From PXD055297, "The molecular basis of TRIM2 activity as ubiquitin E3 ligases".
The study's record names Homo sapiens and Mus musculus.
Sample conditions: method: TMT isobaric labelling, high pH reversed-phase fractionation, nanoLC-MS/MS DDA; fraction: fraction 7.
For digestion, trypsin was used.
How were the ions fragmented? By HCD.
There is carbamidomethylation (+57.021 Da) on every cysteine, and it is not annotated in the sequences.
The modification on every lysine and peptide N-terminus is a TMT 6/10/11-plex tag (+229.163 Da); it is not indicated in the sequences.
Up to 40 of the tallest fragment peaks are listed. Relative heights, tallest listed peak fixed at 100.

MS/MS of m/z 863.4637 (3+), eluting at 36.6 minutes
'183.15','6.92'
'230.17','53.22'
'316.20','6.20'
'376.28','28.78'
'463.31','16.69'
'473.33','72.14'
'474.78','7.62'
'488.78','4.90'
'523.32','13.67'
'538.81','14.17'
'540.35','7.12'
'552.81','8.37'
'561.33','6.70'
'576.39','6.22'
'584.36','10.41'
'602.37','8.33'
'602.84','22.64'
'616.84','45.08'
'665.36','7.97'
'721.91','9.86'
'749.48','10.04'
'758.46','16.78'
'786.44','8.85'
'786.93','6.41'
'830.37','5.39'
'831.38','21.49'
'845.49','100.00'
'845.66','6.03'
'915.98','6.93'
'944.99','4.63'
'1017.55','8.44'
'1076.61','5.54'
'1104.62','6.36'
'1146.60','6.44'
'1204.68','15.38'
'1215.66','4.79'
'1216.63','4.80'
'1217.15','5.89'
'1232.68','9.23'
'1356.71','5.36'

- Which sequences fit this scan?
  GPRPPNQQQPIEGSDGVEPK
Match probability: 99%

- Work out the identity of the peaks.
  376.28,y1
473.33,y2
602.37,y3
758.46,y5
1017.55,y8
1146.60,y9
1356.71,y11
540.35,b3
488.78,b7++
1104.62,b8
552.81,b8++
1232.68,b9
616.84,b9++
665.36,b10++
721.91,b11++
786.44,b12++
915.98,b15++
584.36,y3-H2O
523.32,b3-NH3
1215.66,b9-NH3
1204.68,a9
230.17,intact tag

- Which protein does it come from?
  Y-box-binding protein 2 (Ybx2, Q9Z2C8, Mus musculus), residues 239 to 258.

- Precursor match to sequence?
  The error is -2.6 ppm relative to the theoretical m/z of 863.4659.